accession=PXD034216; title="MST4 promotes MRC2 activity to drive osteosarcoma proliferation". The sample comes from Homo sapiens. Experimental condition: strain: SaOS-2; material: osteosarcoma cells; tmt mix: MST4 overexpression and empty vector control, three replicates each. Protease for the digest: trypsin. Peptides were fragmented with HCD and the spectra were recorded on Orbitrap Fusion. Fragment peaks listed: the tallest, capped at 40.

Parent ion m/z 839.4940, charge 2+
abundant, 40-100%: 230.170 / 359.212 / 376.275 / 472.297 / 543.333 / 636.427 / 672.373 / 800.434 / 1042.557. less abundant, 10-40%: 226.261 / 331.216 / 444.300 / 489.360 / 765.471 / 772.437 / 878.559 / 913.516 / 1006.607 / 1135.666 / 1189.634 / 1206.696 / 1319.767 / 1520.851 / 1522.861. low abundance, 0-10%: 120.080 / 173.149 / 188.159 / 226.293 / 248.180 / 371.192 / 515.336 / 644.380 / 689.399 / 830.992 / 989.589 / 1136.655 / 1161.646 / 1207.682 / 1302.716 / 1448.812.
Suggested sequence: [TMT6plex]-ELAEQLEFIK[TMT6plex]
Reliability: 0.99
Formula: C72[13C]8H130N14[15N]2O22
Precursor error: -1.2 ppm
Matched intensity: 85%
Cleavages seen: 9 of 9
Source protein: Laminin subunit beta-1 (LAMB1, P07942)
Protein positions: 1301-1310
Taxon: Homo sapiens
Neutral mass: 1676.973 Da
Order taken from the database: none
Peak assignments:
mz,ion
230.170,intact tag
359.212,b1
376.275,y1
800.434,b5
1042.557,b7
472.297,b2
672.373,b4
636.427,y3
543.333,b3
489.360,y2
765.471,y4
913.516,b6
1189.634,b8
331.216,a1
878.559,y5
772.437,a5
444.300,a2
1319.767,y9
1006.607,y6
1135.666,y7
1206.696,y8
644.380,a4
1302.716,b9
120.080,imm F
515.336,a3
830.992,prec-NH3^2
989.589,y6-NH3
371.192,internal-EQL